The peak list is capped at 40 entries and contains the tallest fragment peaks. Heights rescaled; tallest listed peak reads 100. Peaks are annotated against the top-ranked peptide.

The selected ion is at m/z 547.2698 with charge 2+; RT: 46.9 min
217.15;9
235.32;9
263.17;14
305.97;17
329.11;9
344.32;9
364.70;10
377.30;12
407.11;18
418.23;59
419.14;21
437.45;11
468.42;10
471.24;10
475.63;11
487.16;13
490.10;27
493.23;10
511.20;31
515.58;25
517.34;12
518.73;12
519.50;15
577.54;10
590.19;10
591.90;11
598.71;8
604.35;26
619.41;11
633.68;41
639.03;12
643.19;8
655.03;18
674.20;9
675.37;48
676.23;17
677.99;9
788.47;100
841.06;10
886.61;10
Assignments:
418.23,y3 +GWR
604.35,y4 +W
675.37,y5 +A
788.47,y6 +L
468.42,y7(2+) +M[Oxidation]
305.97,b2 +[Carbamidomethyl]-TM[Oxidation]
490.10,b4 +LA
Best match: [Carbamidomethyl]-TM[Oxidation]LAWGWR (85%); other (15%)
Elemental formula: C50H72N14O12S
Calculated mass: 1092.5175 Da
Mass error: +6.9 ppm
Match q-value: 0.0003
From protein: Ryanodine receptor 2 (Ryr2, E9Q401)
Position in protein: 2780-2787
Measured neutral mass: 1092.525 Da
Order not shown by the fragments: G6-R8

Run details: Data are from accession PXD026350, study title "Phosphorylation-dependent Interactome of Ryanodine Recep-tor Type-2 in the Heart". Material from Mus musculus was analysed. Sample details: material: heart ventricle lysate. Digestion protease: trypsin. Fragmentation: CID; instrument: LTQ Orbitrap Discovery. MS2 resolution: low (0.5 m/z tolerance).